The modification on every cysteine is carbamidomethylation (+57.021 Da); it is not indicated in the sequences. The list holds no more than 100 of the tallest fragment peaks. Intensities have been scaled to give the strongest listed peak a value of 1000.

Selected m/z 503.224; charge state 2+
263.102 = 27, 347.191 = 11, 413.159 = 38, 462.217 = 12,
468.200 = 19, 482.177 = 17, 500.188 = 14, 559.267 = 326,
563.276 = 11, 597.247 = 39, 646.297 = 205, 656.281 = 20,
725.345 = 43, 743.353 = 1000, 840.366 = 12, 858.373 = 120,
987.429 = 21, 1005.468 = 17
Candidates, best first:
  FDPSPDAEK (confidence 0.99)
Mods: none | Backbone bonds with an ion: 6 of 8 | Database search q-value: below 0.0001 | From protein: GrpE protein homolog (PDIGIT_LOCUS12361, A0A9W4UN33) | Measured neutral mass: 1004.433 Da | Residues the ladder does not order: A7-K9
Peak annotations: 263.102 = b2 | 347.191 = y3 | 462.217 = y4 | 559.267 = y5 | 597.247 = internal PSPDAE | 646.297 = y6 | 725.345 = y7-18 | 743.353 = y7 | 840.366 = y8-18 | 858.373 = y8

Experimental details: Derived from Periconia digitata. Recorded for this sample: strain: Y3 (CNCM I-4278); material: mycelium. enzyme=trypsin. Instrument | timsTOF Pro.